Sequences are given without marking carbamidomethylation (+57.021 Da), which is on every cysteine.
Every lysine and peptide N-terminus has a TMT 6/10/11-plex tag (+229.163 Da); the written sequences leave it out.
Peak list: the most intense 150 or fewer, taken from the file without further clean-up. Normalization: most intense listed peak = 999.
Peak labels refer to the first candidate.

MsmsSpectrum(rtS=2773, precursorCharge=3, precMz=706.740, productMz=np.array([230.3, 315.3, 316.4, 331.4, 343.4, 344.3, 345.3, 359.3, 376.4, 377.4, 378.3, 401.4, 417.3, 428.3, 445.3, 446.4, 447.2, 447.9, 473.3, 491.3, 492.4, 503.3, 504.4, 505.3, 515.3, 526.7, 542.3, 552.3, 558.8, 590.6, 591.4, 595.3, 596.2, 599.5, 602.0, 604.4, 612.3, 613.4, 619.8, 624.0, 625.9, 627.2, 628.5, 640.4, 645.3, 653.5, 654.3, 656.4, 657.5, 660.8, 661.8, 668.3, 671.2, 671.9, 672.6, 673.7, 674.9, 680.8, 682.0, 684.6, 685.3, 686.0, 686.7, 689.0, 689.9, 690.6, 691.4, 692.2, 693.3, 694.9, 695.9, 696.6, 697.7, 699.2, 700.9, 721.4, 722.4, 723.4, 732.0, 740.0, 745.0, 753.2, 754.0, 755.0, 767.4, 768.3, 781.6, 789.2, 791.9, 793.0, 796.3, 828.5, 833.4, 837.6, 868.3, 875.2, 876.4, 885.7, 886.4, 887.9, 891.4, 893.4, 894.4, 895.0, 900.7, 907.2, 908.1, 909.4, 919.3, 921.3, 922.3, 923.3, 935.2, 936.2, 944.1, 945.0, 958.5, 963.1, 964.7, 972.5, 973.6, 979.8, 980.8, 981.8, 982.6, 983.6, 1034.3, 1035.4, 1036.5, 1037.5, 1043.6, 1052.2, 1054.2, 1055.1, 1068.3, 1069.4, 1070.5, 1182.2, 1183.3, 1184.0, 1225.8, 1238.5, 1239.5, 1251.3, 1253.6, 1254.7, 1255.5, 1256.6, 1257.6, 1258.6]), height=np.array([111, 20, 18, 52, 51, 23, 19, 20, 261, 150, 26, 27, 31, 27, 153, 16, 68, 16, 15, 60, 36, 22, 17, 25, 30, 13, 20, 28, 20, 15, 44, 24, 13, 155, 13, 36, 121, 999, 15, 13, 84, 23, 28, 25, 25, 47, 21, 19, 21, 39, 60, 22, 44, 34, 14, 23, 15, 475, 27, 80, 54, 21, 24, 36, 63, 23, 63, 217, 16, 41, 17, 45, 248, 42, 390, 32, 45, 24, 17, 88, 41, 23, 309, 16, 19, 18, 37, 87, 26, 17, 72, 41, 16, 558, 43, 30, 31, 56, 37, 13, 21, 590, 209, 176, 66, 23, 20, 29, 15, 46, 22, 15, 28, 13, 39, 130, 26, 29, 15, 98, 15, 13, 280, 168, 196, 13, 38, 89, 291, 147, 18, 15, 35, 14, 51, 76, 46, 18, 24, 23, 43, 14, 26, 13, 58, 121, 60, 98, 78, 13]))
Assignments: y5 = 515.3, y6 +P = 612.3, y9 +PPS = 893.4, y10^2 +K = 625.9, y13^2 +PTQ = 789.2, y14^2 +P = 837.6, b2 +TN = 445.3, b6 = 868.3, b7 +K = 1225.8, b7^2 = 613.4, b10^2 +PPS = 754.0, b15^2 = 972.5, y11-H2O^2 = 680.8, a2 = 417.3, precursor-H2O^3 = 700.9, b2 iso1 = 446.4
Peptide candidates:
#1 TNPPTQKPPSPPVSGR - confident
Theoretical neutral mass: 2117.1999 Da; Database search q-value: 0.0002; Observed mass: 2117.198 Da; Order taken from the database: T1-N2, P4-Q6, P8-S10, P12-G15

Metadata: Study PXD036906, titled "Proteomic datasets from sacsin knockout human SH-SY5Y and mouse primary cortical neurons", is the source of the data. The sample is from Mus musculus. For digestion, trypsin was used. Peptides were fragmented with CID. Fragment tolerance: 0.5 m/z.